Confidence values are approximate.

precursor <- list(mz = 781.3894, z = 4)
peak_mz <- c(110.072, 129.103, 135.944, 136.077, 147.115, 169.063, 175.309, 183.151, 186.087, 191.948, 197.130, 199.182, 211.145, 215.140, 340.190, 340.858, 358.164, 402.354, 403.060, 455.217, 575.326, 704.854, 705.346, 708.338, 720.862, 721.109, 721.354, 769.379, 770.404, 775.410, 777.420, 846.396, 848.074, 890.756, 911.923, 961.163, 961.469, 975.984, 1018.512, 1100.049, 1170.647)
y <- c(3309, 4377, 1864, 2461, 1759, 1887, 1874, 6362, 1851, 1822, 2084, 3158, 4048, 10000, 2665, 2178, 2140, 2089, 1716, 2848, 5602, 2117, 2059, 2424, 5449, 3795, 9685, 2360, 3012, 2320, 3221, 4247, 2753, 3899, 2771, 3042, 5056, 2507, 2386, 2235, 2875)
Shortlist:
* EIPLEDIDYIVMNHVEGDHSGALPALM(+15.99)K | 90%
Modifications: oxidation on M27
Bonds covered: 8 of 27
Protein match: Anaerobic nitric oxide reductase flavorubredoxin (DEACI_1566, A0A8S0WYQ5)
Fragment ions:
- y1, 147.115
- y5, 575.326
- y14(2+), 720.862
- y16(2+), 846.396
- y17(2+), 911.923
- y18(2+), 961.469
- y24(3+), 890.756
- b3, 340.190
- y1-18, 129.103
- a2, 215.140
- internal LED, 358.164
- internal PLED, 455.217
- imm. H, 110.072
- imm. Y, 136.077

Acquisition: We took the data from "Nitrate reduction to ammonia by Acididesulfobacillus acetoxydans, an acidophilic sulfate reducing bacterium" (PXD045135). Organism: Acididesulfobacillus acetoxydans. The sample: strain: DSM 29876; material: cells; medium: anoxic basal medium with glycerol and yeast extract; time: mid-exponential phase; treatment: nitrate as electron acceptor (20 mM nitrate). Protein cleavage by trypsin. Instrument = Orbitrap Exploris 480; fragmentation = HCD.